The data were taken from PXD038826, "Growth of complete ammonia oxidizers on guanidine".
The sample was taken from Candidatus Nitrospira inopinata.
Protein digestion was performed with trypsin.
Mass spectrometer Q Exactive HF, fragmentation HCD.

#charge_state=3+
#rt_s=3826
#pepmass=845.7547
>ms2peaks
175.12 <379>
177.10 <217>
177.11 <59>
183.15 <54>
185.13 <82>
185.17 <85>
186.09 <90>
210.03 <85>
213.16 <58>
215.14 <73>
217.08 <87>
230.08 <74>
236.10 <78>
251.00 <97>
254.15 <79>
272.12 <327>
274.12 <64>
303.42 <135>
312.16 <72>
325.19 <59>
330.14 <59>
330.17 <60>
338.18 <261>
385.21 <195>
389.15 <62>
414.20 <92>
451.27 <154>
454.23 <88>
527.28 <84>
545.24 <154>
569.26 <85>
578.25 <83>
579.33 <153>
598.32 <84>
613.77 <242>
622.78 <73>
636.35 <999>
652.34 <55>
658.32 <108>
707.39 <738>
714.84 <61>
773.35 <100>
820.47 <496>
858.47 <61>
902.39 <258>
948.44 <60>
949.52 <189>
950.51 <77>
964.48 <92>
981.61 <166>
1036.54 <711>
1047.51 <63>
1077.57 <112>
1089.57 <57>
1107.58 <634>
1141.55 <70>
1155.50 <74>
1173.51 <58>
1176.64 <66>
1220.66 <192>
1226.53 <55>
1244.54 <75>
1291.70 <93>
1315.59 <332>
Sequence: AAELC(+57.02)IDEPSSAAIASELAGQLYR (confident)
PTMs: carbamidomethylation on C5; Chemical formula: C108H175N29O39S; Bond coverage: 19 of 23; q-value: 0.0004; Protein match: Bifunctional chorismate mutase/prephenate dehydratase (pheA, A0A0S4KV36); Residues the ladder does not order: A1-E3, P9-S11
Peak labels: 175.12 y(1), 185.13 internal-AI, 186.09 internal-GQ, 217.08 internal-SE, 272.12 b(3), 274.12 internal-LC(+57.02), 312.16 internal-SEL-H2O, 330.17 internal-SEL, 338.18 y(2), 385.21 b(4), 389.15 internal-C(+57.02)ID, 414.20 internal-PSSAA, 451.27 y(3), 527.28 internal-PSSAAI, 545.24 b(5), 579.33 y(4), 636.35 y(5), 658.32 b(6), 707.39 y(6), 773.35 b(7), 820.47 y(7), 902.39 b(8), 949.52 y(8), 1036.54 y(9), 1089.57 y(10)-H2O, 1107.58 y(10), 1155.50 b(11)-H2O, 1173.51 b(11), 1220.66 y(11), 1226.53 b(12)-H2O, 1244.54 b(12), 1291.70 y(12), 1315.59 b(13)